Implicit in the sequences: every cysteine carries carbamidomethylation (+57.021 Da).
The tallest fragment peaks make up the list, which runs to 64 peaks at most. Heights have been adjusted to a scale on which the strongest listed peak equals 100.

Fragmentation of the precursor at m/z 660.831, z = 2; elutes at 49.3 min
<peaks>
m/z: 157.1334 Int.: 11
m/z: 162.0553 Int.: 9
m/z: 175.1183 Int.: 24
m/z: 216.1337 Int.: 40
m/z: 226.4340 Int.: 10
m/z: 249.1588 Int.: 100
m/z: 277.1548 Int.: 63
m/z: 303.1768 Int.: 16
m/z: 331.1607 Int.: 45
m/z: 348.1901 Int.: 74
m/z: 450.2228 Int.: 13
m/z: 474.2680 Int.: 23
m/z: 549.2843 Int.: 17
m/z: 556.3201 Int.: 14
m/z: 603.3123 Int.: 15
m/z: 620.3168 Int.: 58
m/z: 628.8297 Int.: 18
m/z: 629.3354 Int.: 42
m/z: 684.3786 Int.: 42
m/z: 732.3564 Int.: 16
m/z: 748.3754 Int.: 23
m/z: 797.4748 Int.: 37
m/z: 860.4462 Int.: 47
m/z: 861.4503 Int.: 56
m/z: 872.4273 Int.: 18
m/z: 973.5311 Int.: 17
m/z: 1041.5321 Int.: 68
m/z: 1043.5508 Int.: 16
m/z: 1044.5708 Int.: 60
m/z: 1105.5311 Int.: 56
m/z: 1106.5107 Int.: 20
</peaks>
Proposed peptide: SKDELQAVM[+15.9949]QR
Estimated confidence: very high
PTMs: oxidation on M9 | Chemical formula: C53H93N17O20S | Calculated monoisotopic mass: 1319.6503 Da | Matched intensity: 39% | Bonds covered: 7 of 10 | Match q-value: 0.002 | Neutral mass: 1319.647 Da
Explained peaks: 175.1183 -> y(1); 303.1768 -> y(2); 549.2843 -> y(4); 620.3168 -> y(5); 748.3754 -> y(6); 1105.5311 -> y(9); 216.1337 -> b(2); 331.1607 -> b(3); 556.3201 -> y(5)-CH4SO; 684.3786 -> y(6)-CH4SO; 1041.5321 -> y(9)-CH4SO; 628.8297 -> precursor-CH4SO 2+
Probable co-eluting peptide: YIAIKEEQAQK, charge 2, m/z 660.86; its peaks: 277.1548 -> b(2); 348.1901 -> b(3); 474.2680 -> y(4); 603.3123 -> y(5); 860.4462 -> y(7); 973.5311 -> y(8); 1044.5708 -> y(9)

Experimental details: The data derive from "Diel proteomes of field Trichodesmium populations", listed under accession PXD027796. Sample conditions: organism: Trichodesmium; material: colonies of mixed morphology; setting: open ocean surface, subtropical Atlantic; extract: SDS protein extract, tryptic digest. Digestion of the proteins employed trypsin. The peptides were measured on Q Exactive HF.